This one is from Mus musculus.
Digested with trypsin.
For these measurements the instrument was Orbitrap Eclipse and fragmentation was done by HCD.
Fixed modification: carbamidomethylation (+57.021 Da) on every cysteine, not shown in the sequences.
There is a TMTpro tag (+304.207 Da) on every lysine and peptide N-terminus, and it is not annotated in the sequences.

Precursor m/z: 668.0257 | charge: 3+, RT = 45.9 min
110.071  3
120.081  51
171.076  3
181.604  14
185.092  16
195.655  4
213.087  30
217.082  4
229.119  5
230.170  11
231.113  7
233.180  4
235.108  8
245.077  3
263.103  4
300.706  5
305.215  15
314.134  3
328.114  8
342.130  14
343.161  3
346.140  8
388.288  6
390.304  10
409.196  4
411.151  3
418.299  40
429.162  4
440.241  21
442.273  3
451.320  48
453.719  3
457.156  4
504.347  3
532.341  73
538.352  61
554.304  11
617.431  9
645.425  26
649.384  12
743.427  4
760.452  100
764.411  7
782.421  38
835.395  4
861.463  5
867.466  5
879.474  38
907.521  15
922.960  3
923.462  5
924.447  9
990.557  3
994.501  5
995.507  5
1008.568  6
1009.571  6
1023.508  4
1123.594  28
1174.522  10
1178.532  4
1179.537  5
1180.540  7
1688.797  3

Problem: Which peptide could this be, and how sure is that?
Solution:
  INIDFTDPDESK (confidence 99%)

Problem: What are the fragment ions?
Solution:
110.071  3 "?"
120.081  51 "immonium F"
171.076  3 "?"
181.604  14 "?"
185.092  16 "int(DP-CO)"
195.655  4 "?"
213.087  30 "int(DP)"
217.082  4 "int(TD)"
229.119  5 "int(ID)"
230.170  11 "?"
231.113  7 "?"
233.180  4 "?"
235.108  8 "int(DF-CO)"
245.077  3 "int(DE)"
263.103  4 "int(DF)"
300.706  5 "?"
305.215  15 "cleaved tag"
314.134  3 "int(TDP)"
328.114  8 "int(DPD)"
342.130  14 "int(PDE)"
343.161  3 "int(NID)"
346.140  8 "?"
388.288  6 "?"
390.304  10 "a1"
409.196  4 "?"
411.151  3 "?"
418.299  40 "b1"
429.162  4 "int(TDPD)"
440.241  21 "y5 2+"
442.273  3 "?"
451.320  48 "y1"
453.719  3 "?"
457.156  4 "int(DPDE)"
504.347  3 "a2"
532.341  73 "b2"
538.352  61 "y2"
554.304  11 "?"
617.431  9 "a3"
645.425  26 "b3"
649.384  12 "y3-H2O"
743.427  4 "b4-NH3"
760.452  100 "b4"
764.411  7 "y4-H2O"
782.421  38 "y4"
835.395  4 "?"
861.463  5 "y5-H2O"
867.466  5 "?"
879.474  38 "y5"
907.521  15 "b5"
922.960  3 "?"
923.462  5 "?"
924.447  9 "?"
990.557  3 "b6-H2O"
994.501  5 "y6"
995.507  5 "y6 13C"
1008.568  6 "b6"
1009.571  6 "b6 13C"
1023.508  4 "?"
1123.594  28 "b7"
1174.522  10 "?"
1178.532  4 "?"
1179.537  5 "?"
1180.540  7 "?"
1688.797  3 "?"

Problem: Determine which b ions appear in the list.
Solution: b1, b2, b3, b4, b5, b6 and b7.

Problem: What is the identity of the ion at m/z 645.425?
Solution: m/z 645.425 is identified as b3, representing the first 3 residues (INI), charge 1+.

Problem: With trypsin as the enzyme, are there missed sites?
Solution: No.

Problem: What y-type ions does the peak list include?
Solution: y1, y2, y4, y5 and y6.